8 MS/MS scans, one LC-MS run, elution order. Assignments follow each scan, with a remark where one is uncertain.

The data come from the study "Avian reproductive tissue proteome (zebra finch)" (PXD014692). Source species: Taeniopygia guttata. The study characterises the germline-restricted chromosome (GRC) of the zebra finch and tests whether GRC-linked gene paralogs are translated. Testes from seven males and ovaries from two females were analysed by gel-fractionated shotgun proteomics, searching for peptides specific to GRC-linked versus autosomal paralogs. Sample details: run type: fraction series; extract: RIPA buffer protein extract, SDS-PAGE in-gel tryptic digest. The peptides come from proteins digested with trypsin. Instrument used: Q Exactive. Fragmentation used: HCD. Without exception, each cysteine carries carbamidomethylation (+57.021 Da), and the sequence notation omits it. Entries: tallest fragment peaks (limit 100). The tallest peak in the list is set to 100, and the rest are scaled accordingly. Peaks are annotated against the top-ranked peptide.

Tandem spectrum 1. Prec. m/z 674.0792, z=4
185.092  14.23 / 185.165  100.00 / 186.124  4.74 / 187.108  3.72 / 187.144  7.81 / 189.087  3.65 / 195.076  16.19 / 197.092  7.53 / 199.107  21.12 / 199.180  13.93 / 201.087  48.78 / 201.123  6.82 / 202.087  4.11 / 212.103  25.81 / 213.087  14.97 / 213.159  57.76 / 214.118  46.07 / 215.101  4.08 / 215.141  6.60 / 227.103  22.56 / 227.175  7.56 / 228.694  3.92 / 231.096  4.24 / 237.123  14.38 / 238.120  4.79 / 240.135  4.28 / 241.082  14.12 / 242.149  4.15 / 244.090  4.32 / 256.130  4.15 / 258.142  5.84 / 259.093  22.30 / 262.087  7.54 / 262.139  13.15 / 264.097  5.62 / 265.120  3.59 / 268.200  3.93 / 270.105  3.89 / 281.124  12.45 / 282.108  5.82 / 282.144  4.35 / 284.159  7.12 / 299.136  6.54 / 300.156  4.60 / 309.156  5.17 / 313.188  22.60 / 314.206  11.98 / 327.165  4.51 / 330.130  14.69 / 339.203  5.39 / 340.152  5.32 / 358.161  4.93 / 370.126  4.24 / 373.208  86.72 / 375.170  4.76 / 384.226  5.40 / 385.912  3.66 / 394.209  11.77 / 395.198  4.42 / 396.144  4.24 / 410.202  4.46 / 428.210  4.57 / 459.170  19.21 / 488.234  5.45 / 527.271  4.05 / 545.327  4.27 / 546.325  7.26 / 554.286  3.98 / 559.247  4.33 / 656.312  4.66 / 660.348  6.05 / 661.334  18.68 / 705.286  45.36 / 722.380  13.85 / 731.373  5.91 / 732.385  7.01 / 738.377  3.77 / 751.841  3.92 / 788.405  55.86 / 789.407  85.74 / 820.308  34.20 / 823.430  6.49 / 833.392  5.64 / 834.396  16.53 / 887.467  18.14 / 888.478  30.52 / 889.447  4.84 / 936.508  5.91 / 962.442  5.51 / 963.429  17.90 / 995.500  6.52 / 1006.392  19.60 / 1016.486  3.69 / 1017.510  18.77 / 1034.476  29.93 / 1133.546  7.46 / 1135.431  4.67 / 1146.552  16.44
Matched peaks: 373.208 = y3 +PQ[Deamidated]K, 187.108 = y3^2, 488.234 = y4 +D, 705.286 = y6 +GC, 820.308 = y7 +D, 1006.392 = y8 +W, 1135.431 = y9 +E, 213.159 = b2 +VL, 314.206 = b3 +T, 258.142 = y2-H2O, 185.165 = a2, 282.144 = TPT-H2O internal, 300.156 = TPT internal, 309.156 = PTQ-H2O internal, 327.165 = PTQ internal, 428.210 = TPTQ internal
Top hit: VLTPTQVQHRPTSIEWDGCDPQ[Deamidated]K, 85%

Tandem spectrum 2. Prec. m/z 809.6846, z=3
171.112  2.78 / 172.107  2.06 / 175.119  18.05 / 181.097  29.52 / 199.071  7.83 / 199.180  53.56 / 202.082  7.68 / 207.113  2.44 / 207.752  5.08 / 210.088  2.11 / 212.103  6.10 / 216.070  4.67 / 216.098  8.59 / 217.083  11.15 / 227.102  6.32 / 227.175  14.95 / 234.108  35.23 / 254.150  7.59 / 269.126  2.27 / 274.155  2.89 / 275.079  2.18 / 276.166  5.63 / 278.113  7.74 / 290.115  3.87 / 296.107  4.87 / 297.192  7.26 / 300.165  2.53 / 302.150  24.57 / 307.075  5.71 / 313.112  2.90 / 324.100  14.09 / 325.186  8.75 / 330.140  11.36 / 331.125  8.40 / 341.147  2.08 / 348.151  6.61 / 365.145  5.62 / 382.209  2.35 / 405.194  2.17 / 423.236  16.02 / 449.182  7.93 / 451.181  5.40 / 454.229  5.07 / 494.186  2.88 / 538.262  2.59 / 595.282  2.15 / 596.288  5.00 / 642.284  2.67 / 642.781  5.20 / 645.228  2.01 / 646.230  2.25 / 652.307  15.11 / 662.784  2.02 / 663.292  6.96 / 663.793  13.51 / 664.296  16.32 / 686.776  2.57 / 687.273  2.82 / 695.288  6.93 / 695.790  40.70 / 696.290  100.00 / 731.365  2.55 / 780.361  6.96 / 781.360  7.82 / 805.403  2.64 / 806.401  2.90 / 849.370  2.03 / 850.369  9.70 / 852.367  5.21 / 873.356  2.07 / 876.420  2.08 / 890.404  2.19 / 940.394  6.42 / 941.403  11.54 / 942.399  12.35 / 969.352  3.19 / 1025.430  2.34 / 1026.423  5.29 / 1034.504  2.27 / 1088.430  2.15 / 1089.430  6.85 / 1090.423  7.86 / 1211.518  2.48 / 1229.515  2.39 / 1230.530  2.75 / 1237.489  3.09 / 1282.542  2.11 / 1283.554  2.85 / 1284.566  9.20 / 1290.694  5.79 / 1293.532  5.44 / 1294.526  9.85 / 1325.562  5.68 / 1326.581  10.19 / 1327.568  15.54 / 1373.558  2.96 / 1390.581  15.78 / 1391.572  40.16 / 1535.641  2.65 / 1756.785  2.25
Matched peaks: 234.108 = y2 +SQ, 348.151 = y3 +N, 324.100 = b2 +YC, 890.404 = b8, 873.356 = b17^2, 216.098 = y2-H2O, 217.083 = y2-NH3, 330.140 = y3-H2O, 331.125 = y3-NH3, 494.186 = y4-NH3, 664.296 = y6-NH3, 646.230 = b6-H2O, 296.107 = a2
Top hit: YCGGPELLGHDGYDGPGGLYNSQ with an M+1 precursor, 60%

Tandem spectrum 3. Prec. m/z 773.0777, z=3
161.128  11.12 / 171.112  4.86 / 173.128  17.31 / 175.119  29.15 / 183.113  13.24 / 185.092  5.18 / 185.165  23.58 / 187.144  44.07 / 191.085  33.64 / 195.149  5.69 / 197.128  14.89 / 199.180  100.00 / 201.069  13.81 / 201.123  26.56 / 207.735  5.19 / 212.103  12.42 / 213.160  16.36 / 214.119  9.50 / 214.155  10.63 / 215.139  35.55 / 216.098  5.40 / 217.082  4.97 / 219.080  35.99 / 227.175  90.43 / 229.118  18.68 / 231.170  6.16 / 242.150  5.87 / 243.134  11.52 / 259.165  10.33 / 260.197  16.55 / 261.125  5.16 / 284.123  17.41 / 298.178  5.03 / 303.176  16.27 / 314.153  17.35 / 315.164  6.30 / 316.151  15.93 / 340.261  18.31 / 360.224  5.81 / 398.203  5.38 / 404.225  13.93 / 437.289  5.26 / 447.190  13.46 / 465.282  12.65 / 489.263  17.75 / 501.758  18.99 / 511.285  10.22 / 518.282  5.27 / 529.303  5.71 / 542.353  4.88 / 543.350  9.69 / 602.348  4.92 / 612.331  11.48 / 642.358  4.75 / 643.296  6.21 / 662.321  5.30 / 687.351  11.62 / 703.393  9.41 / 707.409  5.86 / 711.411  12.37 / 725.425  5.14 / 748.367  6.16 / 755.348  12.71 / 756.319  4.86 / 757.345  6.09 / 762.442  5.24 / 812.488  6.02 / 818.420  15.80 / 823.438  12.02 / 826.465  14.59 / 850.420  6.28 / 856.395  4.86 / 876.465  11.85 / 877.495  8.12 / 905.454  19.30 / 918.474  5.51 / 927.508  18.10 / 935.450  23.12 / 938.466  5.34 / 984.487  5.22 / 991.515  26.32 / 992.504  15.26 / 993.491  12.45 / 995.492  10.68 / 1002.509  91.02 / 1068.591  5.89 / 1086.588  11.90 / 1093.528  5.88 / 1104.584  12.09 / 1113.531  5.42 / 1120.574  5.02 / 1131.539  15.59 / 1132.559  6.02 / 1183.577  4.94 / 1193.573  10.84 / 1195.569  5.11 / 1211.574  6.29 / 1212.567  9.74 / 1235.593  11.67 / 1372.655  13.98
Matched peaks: 360.224 = y3 +NVK, 489.263 = y4 +E, 602.348 = y5 +I, 703.393 = y6 +T, 818.420 = y7 +D, 905.454 = y8 +S, 1002.509 = y9 +P, 501.758 = y9^2, 1131.539 = y10 +E, 215.139 = b2 +TL, 529.303 = b5 +TGR, 984.487 = y9-H2O, 1113.531 = y10-H2O, 992.504 = y18-NH3^2, 197.128 = b2-H2O, 298.178 = b3-H2O, 725.425 = b7-H2O, 826.465 = b8-H2O, 1068.591 = b10-H2O, 187.144 = a2
Top hit: TLTGRTITLEVEPSDTIENVK with an M+1 precursor, 99%

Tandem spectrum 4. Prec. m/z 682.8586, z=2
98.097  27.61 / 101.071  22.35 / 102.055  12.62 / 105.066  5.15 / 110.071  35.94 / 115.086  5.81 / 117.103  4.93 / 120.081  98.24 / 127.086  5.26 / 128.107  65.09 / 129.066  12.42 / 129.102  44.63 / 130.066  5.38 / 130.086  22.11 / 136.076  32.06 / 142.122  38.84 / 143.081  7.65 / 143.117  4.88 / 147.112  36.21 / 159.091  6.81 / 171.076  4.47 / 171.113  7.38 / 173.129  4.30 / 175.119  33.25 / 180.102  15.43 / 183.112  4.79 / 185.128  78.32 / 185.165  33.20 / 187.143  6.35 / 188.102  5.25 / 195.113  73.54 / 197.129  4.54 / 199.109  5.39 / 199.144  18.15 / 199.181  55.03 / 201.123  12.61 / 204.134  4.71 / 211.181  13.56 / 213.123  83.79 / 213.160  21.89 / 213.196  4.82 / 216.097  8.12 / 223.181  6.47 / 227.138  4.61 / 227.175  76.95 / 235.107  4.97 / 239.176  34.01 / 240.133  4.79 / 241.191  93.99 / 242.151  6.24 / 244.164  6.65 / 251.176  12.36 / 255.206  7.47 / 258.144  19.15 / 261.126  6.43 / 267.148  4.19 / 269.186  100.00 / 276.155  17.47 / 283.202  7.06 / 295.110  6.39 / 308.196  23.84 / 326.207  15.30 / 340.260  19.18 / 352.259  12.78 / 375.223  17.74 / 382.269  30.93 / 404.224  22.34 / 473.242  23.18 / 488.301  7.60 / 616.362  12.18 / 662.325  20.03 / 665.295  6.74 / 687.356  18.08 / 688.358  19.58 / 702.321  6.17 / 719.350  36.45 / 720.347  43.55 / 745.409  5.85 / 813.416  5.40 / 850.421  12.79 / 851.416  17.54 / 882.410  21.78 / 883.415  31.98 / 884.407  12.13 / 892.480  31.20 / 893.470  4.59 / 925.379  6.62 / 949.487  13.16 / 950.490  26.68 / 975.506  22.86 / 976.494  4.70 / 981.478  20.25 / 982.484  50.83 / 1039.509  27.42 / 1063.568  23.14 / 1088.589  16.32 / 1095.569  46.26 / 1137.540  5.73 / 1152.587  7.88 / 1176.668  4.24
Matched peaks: 147.112 = y1 +K, 276.155 = y2 +E, 375.223 = y3 +V, 488.301 = y4 +L, 616.362 = y5 +Q, 745.409 = y6 +E, 892.480 = y7 +F, 1039.509 = y8 +M[Oxidation], 1152.587 = y9 +I, 213.123 = b2 +[Delta:H(2)C(2)]-VS, 326.207 = b3 +I, 473.242 = b4 +M[Oxidation], 129.102 = y1-H2O, 130.086 = y1-NH3, 258.144 = y2-H2O, 975.506 = y8-CH4SO, 195.113 = b2-H2O, 308.196 = b3-H2O, 813.416 = b7-CH4SO, 98.097 = a1, 185.128 = a2, 101.071 = immonium Q, 102.055 = immonium E, 120.081 = immonium F
Top hit: [Delta:H(2)C(2)]-VSIM[Oxidation]FEQLVEK, 90%

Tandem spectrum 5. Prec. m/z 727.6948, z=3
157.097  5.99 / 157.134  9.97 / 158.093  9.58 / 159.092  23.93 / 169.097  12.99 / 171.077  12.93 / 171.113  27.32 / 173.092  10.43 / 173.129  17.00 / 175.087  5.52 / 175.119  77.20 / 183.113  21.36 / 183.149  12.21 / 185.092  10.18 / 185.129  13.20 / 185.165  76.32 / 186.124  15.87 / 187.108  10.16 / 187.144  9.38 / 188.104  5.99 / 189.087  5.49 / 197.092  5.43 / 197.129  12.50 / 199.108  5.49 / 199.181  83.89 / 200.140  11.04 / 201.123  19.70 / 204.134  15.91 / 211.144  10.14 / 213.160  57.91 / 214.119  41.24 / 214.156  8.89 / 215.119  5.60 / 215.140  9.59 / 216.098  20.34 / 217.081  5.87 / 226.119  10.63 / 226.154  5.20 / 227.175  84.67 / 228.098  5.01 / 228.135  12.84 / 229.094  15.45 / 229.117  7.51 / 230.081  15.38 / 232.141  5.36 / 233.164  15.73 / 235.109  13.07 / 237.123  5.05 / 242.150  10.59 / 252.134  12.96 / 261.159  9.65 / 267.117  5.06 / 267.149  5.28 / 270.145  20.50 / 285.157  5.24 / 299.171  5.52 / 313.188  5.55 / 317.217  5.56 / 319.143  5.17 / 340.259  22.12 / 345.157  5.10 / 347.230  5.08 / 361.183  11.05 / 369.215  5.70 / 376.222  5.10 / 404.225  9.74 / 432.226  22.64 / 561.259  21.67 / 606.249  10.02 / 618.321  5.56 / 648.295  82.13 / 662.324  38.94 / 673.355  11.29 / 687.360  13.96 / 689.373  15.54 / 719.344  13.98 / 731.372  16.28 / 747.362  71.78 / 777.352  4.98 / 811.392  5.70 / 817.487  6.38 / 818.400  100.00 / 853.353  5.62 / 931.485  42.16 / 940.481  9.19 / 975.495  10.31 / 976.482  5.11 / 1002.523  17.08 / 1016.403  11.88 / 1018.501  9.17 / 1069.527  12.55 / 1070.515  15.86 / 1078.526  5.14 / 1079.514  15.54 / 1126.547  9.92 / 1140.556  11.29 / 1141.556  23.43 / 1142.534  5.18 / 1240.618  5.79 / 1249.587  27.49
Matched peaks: 175.119 = y1 +R, 361.183 = y3 +AD, 432.226 = y4 +A, 561.259 = y5 +E, 648.295 = y6 +S, 747.362 = y7 +V, 1002.523 = y10 +ALA, 213.160 = b2 +IV, 376.222 = b3 +Y, 618.321 = b7, 689.373 = b8 +A, 818.400 = b9 +E, 931.485 = b10 +I, 1249.587 = b13 +SCA, 158.093 = y1-NH3, 185.165 = a2, 345.157 = CAL internal
Top hit: IVYGGGAAEISCALAVSEAADR with an M+1 precursor, 99%

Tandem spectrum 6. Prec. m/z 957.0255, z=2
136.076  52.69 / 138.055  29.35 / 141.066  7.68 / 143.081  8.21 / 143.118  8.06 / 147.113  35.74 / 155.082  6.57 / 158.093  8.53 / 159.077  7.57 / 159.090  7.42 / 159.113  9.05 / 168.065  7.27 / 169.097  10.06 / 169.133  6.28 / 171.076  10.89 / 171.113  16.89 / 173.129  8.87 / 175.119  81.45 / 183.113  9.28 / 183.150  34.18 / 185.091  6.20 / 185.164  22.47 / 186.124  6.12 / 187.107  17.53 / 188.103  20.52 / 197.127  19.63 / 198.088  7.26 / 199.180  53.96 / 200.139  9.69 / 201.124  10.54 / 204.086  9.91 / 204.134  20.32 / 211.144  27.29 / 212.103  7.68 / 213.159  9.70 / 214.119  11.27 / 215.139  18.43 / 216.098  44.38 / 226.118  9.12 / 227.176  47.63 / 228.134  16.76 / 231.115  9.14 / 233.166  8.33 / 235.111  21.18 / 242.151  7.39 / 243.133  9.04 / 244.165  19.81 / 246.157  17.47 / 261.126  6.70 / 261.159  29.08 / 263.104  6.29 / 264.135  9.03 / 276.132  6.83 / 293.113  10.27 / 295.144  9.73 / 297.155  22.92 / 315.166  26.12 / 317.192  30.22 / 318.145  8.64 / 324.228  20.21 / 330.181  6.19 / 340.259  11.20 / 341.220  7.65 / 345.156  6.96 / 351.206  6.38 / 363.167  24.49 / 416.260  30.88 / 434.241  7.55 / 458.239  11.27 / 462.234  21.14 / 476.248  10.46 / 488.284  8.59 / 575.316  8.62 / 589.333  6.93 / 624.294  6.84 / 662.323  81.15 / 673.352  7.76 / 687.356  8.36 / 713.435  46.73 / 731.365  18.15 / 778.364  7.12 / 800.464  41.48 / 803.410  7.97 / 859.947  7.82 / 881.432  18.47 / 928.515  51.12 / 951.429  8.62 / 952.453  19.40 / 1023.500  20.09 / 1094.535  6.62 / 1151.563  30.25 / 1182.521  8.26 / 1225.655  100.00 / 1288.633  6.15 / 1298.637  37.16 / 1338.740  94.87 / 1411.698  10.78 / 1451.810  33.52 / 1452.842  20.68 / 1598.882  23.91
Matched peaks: 175.119 = y1 +R, 246.157 = y2 +A, 317.192 = y3 +A, 416.260 = y4 +V, 713.435 = y7 +PTV, 800.464 = y8 +S, 928.515 = y9 +Q, 1225.655 = y12 +D[Dehydrated]TV, 1338.740 = y13 +L, 1451.810 = y14 +L, 1598.882 = y15 +F, 187.107 = b2 +VS, 315.166 = b3 +Q, 462.234 = b4 +F, 575.316 = b5 +L, 158.093 = y1-NH3, 169.097 = b2-H2O, 297.155 = b3-H2O, 159.113 = a2, 434.241 = a4, 242.151 = VAA internal, 341.220 = VVAA internal, 345.156 = SQF-H2O internal, 363.167 = SQF internal, 476.248 = SQFL internal
Top hit: VSQFLLD[Dehydrated]TVQSPTVVAAR, 55%; alternatively VSQFLLDT[Dehydrated]VQSPTVVAAR, 30%
Localization is not certain.

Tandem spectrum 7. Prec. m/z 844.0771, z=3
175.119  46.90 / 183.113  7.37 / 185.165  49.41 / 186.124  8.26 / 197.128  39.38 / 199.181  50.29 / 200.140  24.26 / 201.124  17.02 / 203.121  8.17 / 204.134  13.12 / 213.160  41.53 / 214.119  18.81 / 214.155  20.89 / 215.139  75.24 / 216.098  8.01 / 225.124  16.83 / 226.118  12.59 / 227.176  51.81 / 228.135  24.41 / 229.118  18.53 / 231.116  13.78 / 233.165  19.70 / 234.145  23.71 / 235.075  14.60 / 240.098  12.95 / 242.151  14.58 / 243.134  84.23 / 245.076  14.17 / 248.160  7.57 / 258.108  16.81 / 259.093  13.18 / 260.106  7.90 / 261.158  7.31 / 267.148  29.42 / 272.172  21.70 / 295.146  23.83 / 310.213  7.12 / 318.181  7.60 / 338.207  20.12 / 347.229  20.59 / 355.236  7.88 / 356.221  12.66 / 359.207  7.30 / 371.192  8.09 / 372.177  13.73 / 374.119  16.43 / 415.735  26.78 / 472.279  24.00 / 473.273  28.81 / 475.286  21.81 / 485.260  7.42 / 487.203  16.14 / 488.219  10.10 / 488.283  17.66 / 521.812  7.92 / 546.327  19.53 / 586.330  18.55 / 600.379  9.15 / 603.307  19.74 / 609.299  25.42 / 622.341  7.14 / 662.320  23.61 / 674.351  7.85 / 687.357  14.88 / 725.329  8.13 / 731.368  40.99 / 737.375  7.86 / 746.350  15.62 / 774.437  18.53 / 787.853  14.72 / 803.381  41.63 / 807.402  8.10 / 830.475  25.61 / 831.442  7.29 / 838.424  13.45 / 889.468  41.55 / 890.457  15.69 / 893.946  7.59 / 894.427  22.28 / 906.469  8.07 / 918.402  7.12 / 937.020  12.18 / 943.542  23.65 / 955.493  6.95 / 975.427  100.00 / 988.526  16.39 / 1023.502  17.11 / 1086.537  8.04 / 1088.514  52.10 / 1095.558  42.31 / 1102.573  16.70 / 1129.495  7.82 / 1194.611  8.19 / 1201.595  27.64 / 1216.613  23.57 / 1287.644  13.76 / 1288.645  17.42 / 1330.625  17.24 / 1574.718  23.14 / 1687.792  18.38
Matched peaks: 175.119 = y1 +R, 272.172 = y2 +P, 359.207 = y3 +S, 609.299 = y5 +SY, 746.350 = y6 +H, 803.381 = y7 +G, 918.402 = y8 +D, 975.427 = y9 +G, 488.219 = y9^2, 1088.514 = y10 +L, 1201.595 = y11 +L, 1330.625 = y12 +E, 1574.718 = y14 +DE, 787.853 = y14^2, 1687.792 = y15 +I, 893.946 = y16^2 +V, 243.134 = b2 +Q[Deamidated]L, 356.221 = b3 +L, 485.260 = b4 +E, 225.124 = b2-H2O, 338.207 = b3-H2O, 215.139 = a2, 371.192 = LEQ internal, 372.177 = EEL internal, 374.119 = DEE internal, 487.203 = IDEE internal
Top hit: Q[Deamidated]LLEQMVIDEELLGDGHSYSPR, 98%

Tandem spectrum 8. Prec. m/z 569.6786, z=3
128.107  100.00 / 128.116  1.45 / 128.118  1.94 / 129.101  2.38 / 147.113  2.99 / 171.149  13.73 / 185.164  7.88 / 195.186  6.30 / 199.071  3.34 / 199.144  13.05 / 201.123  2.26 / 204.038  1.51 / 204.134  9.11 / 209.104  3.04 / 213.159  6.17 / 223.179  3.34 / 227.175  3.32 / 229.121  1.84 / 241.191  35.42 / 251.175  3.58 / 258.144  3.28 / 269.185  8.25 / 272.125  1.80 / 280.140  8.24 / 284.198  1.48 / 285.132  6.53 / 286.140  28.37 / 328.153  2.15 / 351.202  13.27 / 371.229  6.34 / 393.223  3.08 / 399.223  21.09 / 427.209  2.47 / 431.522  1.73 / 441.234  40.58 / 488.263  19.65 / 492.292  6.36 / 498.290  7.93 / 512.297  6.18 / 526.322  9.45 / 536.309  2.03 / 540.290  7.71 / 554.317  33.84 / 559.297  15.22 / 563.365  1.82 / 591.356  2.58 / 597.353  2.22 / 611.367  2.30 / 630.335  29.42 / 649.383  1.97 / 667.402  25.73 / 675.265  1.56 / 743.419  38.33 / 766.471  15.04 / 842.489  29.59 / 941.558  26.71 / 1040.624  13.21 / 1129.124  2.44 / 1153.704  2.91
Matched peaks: 147.113 = y1 +K, 204.134 = y2 +G, 351.202 = y3 +F, 488.263 = y4 +H, 559.297 = y5 +A, 630.335 = y6 +A, 743.419 = y7 +L, 842.489 = y8 +V, 941.558 = y9 +V, 1040.624 = y10 +V, 1153.704 = y11 +L, 269.185 = b2 +[Acetyl]-LL, 441.234 = b4 +GD, 554.317 = b5 +I, 667.402 = b6 +L, 766.471 = b7 +V, 129.101 = y1-H2O, 251.175 = b2-H2O, 536.309 = b5-H2O, 128.107 = a1, 241.191 = a2, 526.322 = a5, 171.149 = VV-CO internal, 185.164 = LV-CO internal, 199.144 = VV internal, 209.104 = AH internal, 213.159 = LV internal, 227.175 = IL internal, 280.140 = AAH internal, 284.198 = VLA internal, 285.132 = HF internal, 286.140 = LGD internal, 393.223 = LAAH internal, 399.223 = LGDI internal, 427.209 = AAHF internal
Top hit: [Acetyl]-LLGDILVVVLAAHFGK, 90%